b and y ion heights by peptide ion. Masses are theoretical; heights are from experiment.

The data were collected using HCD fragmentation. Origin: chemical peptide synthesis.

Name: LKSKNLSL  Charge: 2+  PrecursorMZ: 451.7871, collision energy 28
132.102 15 y1
219.134 20 y2
242.186 17 b2
329.218 3 b3
342.724 2 b6 2+
386.240 17 b7 2+
395.245 39 y7 2+
446.261 3 y4
457.313 2 b4
571.356 5 b5
574.356 5 y5
661.388 100 y6
684.440 13 b6
771.472 12 b7
789.483 23 y7

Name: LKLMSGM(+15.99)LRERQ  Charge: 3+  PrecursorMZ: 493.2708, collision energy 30
147.076 11 y1
242.186 13 b2
303.178 2 y2
355.270 5 b3
453.235 2 y7 2+
496.751 9 y8 2+
562.271 33 y9 2+
618.813 100 y10 2+
666.368 3 b11 2+
682.860 10 y11 2+

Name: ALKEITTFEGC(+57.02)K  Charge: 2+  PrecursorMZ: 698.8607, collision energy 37
147.113 42 y1
185.128 12 b2
307.143 31 y2
313.223 10 b3
364.165 90 y3
442.266 64 b4
493.208 42 y4
606.800 33 y10 2+
640.276 56 y5
741.324 48 y6
842.371 100 y7
955.455 80 y8
1084.498 79 y9
1212.593 26 y10

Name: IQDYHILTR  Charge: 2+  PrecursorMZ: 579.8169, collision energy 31
175.119 12 y1
242.150 27 b2
276.167 11 y2
320.200 14 y5 2+
357.177 24 b3
389.251 29 y3
401.732 15 y6 2+
459.246 18 y7 2+
502.335 35 y4
520.240 2 b4
523.275 40 y8 2+
639.394 44 y5
657.299 10 b5
770.383 6 b6
802.457 35 y6
883.467 2 b7
917.484 100 y7
1045.542 18 y8

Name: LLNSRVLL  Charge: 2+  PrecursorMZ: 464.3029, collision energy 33
132.102 5 y1
227.175 11 b2
245.186 2 y2
292.679 2 b5 2+
341.218 1 b3
500.355 2 y4
584.352 7 b5
587.388 12 y5
683.420 12 b6
701.430 100 y6
796.504 4 b7
814.515 28 y7

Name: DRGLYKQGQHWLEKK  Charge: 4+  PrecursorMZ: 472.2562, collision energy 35
147.113 100 y1
173.116 1 y4 3+
235.143 3 y5 3+
245.138 1 b6 3+
272.135 5 b2
275.208 35 y2
329.157 8 b3
352.211 6 y5 2+
367.203 2 b6 2+
395.204 5 b10 3+
404.250 11 y3
420.740 7 y6 2+
427.907 4 y10 3+
431.233 11 b7 2+
442.241 43 b4
457.230 12 b11 3+
459.743 7 b8 2+
482.261 3 y11 3+
513.280 17 y8 2+
517.334 22 y4
537.939 4 b13 3+
577.309 33 y9 2+
592.302 42 b10 2+
605.304 43 b5
641.357 5 y10 2+
685.342 6 b11 2+
703.414 10 y5
733.399 11 b6
741.884 3 b12 2+
806.405 5 b13 2+
840.473 3 y6
1025.553 2 y8